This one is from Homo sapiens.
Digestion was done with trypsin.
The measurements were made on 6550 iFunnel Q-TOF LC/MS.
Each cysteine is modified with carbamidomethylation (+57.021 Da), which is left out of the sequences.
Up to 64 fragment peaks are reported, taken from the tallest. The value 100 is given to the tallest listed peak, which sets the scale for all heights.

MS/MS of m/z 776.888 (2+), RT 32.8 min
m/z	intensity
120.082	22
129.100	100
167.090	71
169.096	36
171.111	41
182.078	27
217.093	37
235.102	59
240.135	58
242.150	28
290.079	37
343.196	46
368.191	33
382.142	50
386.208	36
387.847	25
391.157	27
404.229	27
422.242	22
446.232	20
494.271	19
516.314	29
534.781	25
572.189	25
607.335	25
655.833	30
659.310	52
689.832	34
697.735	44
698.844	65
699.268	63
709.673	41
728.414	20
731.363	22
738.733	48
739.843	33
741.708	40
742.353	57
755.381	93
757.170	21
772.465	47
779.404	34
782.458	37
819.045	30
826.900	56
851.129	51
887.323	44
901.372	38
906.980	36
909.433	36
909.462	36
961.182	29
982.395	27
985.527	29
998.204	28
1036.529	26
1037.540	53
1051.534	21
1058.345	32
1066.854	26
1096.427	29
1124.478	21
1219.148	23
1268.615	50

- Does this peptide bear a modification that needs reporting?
  Yep: carbamylation on the N-terminus.

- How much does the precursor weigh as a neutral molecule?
  1551.761 Da, calculated as (m/z − 1.00728) × 2.

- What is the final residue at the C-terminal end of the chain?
  That is lysine (K).

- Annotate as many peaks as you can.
  422.242,y3
779.404,y6
1036.529,y8
1268.615,y10
698.844,y11^2+
386.208,b3
404.229,y3-18
689.832,y11-18^2+
368.191,b3-18
129.100,a1
120.082,immonium F

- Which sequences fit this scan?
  {"(carb)-LQTMKEELDFQK": "probable"}

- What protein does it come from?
  Prelamin-A/C (LMNA, P02545), residues 197 to 208.